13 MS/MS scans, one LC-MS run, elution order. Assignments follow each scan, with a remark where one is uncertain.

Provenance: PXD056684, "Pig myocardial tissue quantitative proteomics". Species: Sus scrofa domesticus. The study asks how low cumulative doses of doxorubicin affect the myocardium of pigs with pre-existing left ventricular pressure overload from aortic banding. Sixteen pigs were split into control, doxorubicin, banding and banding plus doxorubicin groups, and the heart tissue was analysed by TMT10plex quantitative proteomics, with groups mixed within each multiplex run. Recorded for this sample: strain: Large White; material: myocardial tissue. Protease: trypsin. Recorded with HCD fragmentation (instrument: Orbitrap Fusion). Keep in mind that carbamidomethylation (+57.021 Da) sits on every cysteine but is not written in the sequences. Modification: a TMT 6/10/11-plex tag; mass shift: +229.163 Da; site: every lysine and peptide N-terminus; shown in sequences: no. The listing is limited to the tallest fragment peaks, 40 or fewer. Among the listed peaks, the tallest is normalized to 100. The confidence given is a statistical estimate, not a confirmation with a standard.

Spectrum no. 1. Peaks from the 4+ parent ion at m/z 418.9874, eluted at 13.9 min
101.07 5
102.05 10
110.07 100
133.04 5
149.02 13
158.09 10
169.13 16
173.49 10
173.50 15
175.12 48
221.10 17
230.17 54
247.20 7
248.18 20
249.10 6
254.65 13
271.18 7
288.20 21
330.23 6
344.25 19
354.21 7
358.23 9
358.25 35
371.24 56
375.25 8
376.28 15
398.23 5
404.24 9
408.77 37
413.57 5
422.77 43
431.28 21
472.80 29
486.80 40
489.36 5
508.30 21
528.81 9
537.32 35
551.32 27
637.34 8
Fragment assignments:
| m/z | ion |
|---|---|
| 101.07 | imm. Q |
| 102.05 | imm. E |
| 110.07 | imm. H |
| 158.09 | y(1)-NH3 |
| 175.12 | y(1) |
| 230.17 | intact tag |
| 271.18 | y(2)-NH3 |
| 288.20 | y(2) |
| 330.23 | a(1) |
| 358.23 | b(1) |
| 358.25 | b(2)²⁺ |
| 371.24 | y(3)-CH4SO |
| 413.57 | b(6)³⁺ |
| 422.77 | b(3)²⁺ |
| 486.80 | b(4)²⁺ |
| 508.30 | y(4)-CH4SO |
| 551.32 | b(5)²⁺ |
| 637.34 | y(5)-CH4SO |
ID: QKEQEHM(+15.99)IR (90%)
Theoretical neutral mass: 1671.9132 Da

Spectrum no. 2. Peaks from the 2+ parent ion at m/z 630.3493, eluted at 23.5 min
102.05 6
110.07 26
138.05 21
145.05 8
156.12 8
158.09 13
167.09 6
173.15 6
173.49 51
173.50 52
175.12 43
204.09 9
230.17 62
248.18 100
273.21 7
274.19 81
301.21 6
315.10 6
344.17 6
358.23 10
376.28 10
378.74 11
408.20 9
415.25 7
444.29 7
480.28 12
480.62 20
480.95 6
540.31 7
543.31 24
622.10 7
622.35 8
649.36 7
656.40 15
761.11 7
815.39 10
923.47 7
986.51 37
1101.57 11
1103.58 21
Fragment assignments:
| m/z | ion |
|---|---|
| 158.09 | y(1)-NH3 |
| 175.12 | y(1) |
| 230.17 | intact tag |
| 273.21 | a(1) |
| 274.19 | y(2) |
| 301.21 | b(1) |
| 358.23 | b(2) |
| 415.25 | b(3) |
| 543.31 | b(4) |
| 656.40 | b(5) |
| 986.51 | b(8) |
ID: AGGQLQSDVR (99%)
Theoretical neutral mass: 1258.6833 Da

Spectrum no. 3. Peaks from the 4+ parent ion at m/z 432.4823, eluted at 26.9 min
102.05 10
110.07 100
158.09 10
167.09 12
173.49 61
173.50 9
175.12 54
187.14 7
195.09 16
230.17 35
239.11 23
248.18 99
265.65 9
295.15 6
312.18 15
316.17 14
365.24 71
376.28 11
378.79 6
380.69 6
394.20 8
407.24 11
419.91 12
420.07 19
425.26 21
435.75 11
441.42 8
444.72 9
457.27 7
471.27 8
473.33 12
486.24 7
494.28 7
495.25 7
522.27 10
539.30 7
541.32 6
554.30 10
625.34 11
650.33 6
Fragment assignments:
| m/z | ion |
|---|---|
| 102.05 | imm. E |
| 110.07 | imm. H |
| 158.09 | y(1)-NH3 |
| 175.12 | y(1) |
| 230.17 | intact tag |
| 295.15 | y(2)-NH3 |
| 312.18 | y(2) |
| 316.17 | b(3)²⁺ |
| 380.69 | b(4)²⁺ |
| 425.26 | y(3) |
| 444.72 | b(5)²⁺ |
| 486.24 | b(6)-H2O²⁺ |
| 495.25 | b(6)²⁺ |
| 554.30 | y(4) |
| 625.34 | y(5) |
ID: THYEQTLAELHR (99%)
Theoretical neutral mass: 1725.9001 Da

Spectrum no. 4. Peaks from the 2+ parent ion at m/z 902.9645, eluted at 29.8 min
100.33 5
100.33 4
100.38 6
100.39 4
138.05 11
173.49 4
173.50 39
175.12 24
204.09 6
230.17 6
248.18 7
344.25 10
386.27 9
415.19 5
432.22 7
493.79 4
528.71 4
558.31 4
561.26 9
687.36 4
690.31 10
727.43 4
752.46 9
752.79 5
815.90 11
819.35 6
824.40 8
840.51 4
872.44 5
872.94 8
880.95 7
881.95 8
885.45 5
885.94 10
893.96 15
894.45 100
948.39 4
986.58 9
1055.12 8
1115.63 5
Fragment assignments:
| m/z | ion |
|---|---|
| 175.12 | y(1) |
| 230.17 | intact tag |
| 386.27 | b(1) |
| 415.19 | y(3)-NH3 |
| 432.22 | y(3) |
| 493.79 | b(7)²⁺ |
| 558.31 | b(8)²⁺ |
| 561.26 | y(4) |
| 687.36 | b(10)²⁺ |
| 690.31 | y(5) |
| 727.43 | b(5)-NH3 |
| 815.90 | b(12)²⁺ |
| 819.35 | y(6) |
| 840.51 | b(6)-NH3 |
| 893.96 | precursor-H2O²⁺ |
| 894.45 | precursor-NH3²⁺ |
| 948.39 | y(7) |
| 986.58 | b(7) |
| 1115.63 | b(8) |
ID: RVSTALEEEEQER (99%)
Theoretical neutral mass: 1803.9166 Da

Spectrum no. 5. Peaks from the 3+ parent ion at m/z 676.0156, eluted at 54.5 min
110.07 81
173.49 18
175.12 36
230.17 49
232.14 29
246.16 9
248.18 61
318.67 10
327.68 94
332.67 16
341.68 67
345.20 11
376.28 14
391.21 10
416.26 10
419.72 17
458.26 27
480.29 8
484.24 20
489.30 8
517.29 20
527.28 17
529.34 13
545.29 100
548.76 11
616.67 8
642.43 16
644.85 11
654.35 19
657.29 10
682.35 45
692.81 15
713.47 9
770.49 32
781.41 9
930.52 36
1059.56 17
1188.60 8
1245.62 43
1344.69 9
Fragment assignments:
| m/z | ion |
|---|---|
| 110.07 | imm. H |
| 175.12 | y(1) |
| 230.17 | intact tag |
| 332.67 | b(4)-H2O²⁺ |
| 341.68 | b(4)²⁺ |
| 391.21 | b(5)²⁺ |
| 416.26 | y(3) |
| 419.72 | b(6)²⁺ |
| 458.26 | b(2) |
| 484.24 | b(7)²⁺ |
| 517.29 | a(3) |
| 527.28 | b(3)-H2O |
| 529.34 | y(4) |
| 545.29 | b(3) |
| 548.76 | b(8)²⁺ |
| 642.43 | y(5) |
| 654.35 | a(4) |
| 657.29 | b(10)²⁺ |
| 682.35 | b(4) |
| 692.81 | b(11)²⁺ |
| 713.47 | y(6) |
| 770.49 | y(7) |
| 781.41 | b(5) |
| 930.52 | y(8) |
| 1059.56 | y(9) |
| 1188.60 | y(10) |
| 1245.62 | y(11) |
| 1344.69 | y(12) |
ID: NNSHVGEECGALLLQR (99%)
Theoretical neutral mass: 2025.0265 Da

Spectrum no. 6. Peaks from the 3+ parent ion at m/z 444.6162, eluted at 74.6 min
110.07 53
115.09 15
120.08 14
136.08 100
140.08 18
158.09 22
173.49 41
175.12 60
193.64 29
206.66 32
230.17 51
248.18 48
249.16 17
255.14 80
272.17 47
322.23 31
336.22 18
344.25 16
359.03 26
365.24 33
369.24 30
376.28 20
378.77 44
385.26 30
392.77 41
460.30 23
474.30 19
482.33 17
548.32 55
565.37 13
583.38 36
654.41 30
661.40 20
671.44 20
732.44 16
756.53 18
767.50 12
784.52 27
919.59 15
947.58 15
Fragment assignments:
| m/z | ion |
|---|---|
| 136.08 | imm. Y |
| 158.09 | y(1)-NH3 |
| 175.12 | y(1) |
| 193.64 | b(1)²⁺ |
| 230.17 | intact tag |
| 255.14 | y(2)-NH3 |
| 272.17 | y(2) |
| 336.22 | b(4)²⁺ |
| 385.26 | y(3) |
| 392.77 | b(5)²⁺ |
| 474.30 | b(6)²⁺ |
| 482.33 | b(2)-NH3 |
| 548.32 | y(4) |
| 583.38 | b(3)-NH3 |
| 654.41 | b(4)-NH3 |
| 661.40 | y(5) |
| 671.44 | b(4) |
| 732.44 | y(6) |
| 756.53 | a(5) |
| 767.50 | b(5)-NH3 |
| 784.52 | b(5) |
| 919.59 | a(6) |
| 947.58 | b(6) |
ID: RITALYLPR (99%)
Theoretical neutral mass: 1330.8288 Da

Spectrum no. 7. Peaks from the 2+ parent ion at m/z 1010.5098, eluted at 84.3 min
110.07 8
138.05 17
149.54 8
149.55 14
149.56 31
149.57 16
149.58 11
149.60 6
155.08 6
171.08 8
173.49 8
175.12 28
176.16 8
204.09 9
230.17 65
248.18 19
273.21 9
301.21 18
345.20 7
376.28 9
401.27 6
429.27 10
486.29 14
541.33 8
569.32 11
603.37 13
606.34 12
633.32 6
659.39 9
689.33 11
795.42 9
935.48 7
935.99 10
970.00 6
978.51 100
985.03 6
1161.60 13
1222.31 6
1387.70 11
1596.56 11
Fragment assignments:
| m/z | ion |
|---|---|
| 175.12 | y(1) |
| 230.17 | intact tag |
| 273.21 | a(1) |
| 301.21 | b(1) |
| 401.27 | a(2) |
| 429.27 | b(2) |
| 486.29 | b(3) |
| 569.32 | b(4)-CH4SO |
| 606.34 | y(5) |
| 633.32 | b(4) |
| 795.42 | b(6)-CH4SO |
| 978.51 | precursor-CH4SO²⁺ |
| 1161.60 | y(12) |
| 1387.70 | y(14) |
ID: AQGM(+15.99)PEGGGALAEGFQVR (90%)
Theoretical neutral mass: 2019.0047 Da

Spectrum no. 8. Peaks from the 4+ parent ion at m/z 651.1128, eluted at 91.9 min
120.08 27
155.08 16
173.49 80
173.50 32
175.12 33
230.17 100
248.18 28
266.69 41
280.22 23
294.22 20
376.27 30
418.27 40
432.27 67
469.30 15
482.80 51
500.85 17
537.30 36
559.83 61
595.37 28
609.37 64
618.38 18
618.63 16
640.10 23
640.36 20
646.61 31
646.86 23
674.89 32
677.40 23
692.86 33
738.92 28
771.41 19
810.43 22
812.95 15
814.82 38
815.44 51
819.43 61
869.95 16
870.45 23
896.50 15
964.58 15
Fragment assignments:
| m/z | ion |
|---|---|
| 120.08 | imm. F |
| 155.08 | int PG |
| 175.12 | y(1) |
| 230.17 | intact tag |
| 266.69 | y(2)²⁺ |
| 294.22 | b(1)²⁺ |
| 432.27 | b(3)²⁺ |
| 482.80 | b(4)²⁺ |
| 559.83 | b(6)²⁺ |
| 609.37 | b(7)²⁺ |
| 646.61 | precursor-H2O⁴⁺ |
| 646.86 | precursor-NH3⁴⁺ |
| 674.89 | b(8)²⁺ |
| 692.86 | y(9)²⁺ |
| 738.92 | b(9)²⁺ |
| 819.43 | y(12)²⁺ |
| 869.95 | y(13)²⁺ |
| 870.45 | y(13)²⁺ M+1 |
| 964.58 | b(4) |
ID: KFETPGVMQFTSEEKR (99%)
Theoretical neutral mass: 2600.4241 Da

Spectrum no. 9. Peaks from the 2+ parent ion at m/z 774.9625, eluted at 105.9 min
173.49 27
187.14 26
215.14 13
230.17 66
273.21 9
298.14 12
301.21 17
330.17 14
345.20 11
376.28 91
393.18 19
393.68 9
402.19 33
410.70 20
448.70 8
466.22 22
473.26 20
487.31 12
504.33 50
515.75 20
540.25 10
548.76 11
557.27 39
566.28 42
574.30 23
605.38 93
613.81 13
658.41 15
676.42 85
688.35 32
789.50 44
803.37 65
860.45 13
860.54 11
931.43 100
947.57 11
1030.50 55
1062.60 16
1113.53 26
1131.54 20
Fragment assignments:
| m/z | ion |
|---|---|
| 230.17 | intact tag |
| 273.21 | a(1) |
| 301.21 | b(1) |
| 376.28 | y(1) |
| 860.45 | b(6) |
ID: AIETTDIISK (55%); or ARAGTGLSTQK selected as M+1 (5%)
More than one sequence is compatible with the scan.

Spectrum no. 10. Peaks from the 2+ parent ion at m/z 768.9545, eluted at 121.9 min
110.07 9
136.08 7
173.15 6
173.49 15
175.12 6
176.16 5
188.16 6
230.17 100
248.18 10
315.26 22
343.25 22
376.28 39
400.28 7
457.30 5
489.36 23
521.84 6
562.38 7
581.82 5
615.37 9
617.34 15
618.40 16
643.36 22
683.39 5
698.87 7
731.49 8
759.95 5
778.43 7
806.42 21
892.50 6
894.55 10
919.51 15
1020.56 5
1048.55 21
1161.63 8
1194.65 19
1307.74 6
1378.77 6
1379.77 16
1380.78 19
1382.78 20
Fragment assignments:
| m/z | ion |
|---|---|
| 136.08 | imm. Y |
| 230.17 | intact tag |
| 315.26 | a(1) |
| 343.25 | b(1) |
| 376.28 | y(1) |
| 400.28 | b(2) |
| 457.30 | b(3) |
| 489.36 | y(2) |
| 615.37 | a(5) |
| 618.40 | y(3) |
| 643.36 | b(5) |
| 731.49 | y(4) |
| 759.95 | precursor-H2O²⁺ |
| 778.43 | a(6) |
| 806.42 | b(6) |
| 894.55 | y(5) |
| 919.51 | b(7) |
| 1020.56 | a(8) |
| 1048.55 | b(8) |
| 1161.63 | b(9) |
| 1194.65 | y(9) |
ID: IGGGEYIELK (99%)
Theoretical neutral mass: 1535.8965 Da

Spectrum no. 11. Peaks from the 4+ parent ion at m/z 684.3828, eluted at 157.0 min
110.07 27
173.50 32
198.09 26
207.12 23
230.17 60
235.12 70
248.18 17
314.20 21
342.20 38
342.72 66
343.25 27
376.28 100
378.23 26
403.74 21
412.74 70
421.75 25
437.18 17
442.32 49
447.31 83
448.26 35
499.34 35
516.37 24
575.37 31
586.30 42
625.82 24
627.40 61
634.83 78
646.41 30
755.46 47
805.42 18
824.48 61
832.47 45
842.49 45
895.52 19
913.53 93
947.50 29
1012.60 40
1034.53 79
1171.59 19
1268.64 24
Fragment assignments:
| m/z | ion |
|---|---|
| 110.07 | imm. H |
| 207.12 | int PH-CO |
| 230.17 | intact tag |
| 235.12 | int PH |
| 342.20 | int LLD |
| 343.25 | b(1) |
| 376.28 | y(1) |
| 437.18 | int PHSD |
| 442.32 | b(2) |
| 447.31 | y(2) |
| 499.34 | b(3) |
| 575.37 | y(3) |
| 586.30 | y(9)²⁺ |
| 625.82 | y(10)-H2O²⁺ |
| 627.40 | b(4) |
| 634.83 | y(10)²⁺ |
| 646.41 | y(4) |
| 755.46 | b(6) |
| 805.42 | y(13)²⁺ |
| 824.48 | b(7)-H2O |
| 832.47 | y(6) |
| 842.49 | b(7) |
| 895.52 | b(8)-H2O |
| 913.53 | b(8) |
| 947.50 | y(7) |
| 1012.60 | b(9) |
| 1034.53 | y(8) |
| 1171.59 | y(9) |
| 1268.64 | y(10) |
ID: LVGQGASAVLLDLPHSDGEAQAK (99%)
Theoretical neutral mass: 2733.5067 Da

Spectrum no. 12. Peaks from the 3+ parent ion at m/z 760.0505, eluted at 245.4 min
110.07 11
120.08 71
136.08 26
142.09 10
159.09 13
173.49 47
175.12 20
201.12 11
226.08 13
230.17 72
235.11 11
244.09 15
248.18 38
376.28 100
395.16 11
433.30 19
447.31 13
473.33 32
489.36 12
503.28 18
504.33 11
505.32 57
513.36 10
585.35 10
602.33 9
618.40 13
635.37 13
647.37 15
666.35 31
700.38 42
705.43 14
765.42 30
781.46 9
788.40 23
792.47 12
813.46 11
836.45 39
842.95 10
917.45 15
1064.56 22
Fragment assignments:
| m/z | ion |
|---|---|
| 175.12 | y(1) |
| 230.17 | intact tag |
| 585.35 | b(3) |
| 700.38 | b(4) |
| 813.46 | b(5) |
| 917.45 | y(8)-CH4SO |
ID: NLQDLQNEIDQM(+15.99)MTALR (50%); or NLQDLQNEIDQMM(+15.99)TALR (35%)
The peaks do not settle the modification site.

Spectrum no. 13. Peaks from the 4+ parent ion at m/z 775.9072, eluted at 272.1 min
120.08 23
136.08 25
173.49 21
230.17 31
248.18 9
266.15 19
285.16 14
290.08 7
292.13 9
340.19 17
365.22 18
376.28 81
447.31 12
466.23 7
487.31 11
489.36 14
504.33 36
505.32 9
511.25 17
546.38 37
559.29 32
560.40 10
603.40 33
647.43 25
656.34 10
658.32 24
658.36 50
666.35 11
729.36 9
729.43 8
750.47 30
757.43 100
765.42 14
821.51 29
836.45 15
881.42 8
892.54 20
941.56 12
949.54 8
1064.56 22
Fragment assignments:
| m/z | ion |
|---|---|
| 120.08 | imm. F |
| 136.08 | imm. Y |
| 230.17 | intact tag |
| 266.15 | int PPA |
| 290.08 | int CE |
| 292.13 | int YQ |
| 365.22 | int VPPA |
| 376.28 | y(1) |
| 489.36 | y(2) |
| 546.38 | y(3) |
| 559.29 | b(3) |
| 647.43 | y(4) |
| 656.34 | int PPAVYQ |
| 658.36 | b(4) |
| 729.43 | a(5) |
| 757.43 | b(5) |
| 1064.56 | y(7) |
ID: AEEVVPPAVYQFSQYVCEQTGLK (90%)
Theoretical neutral mass: 3099.5993 Da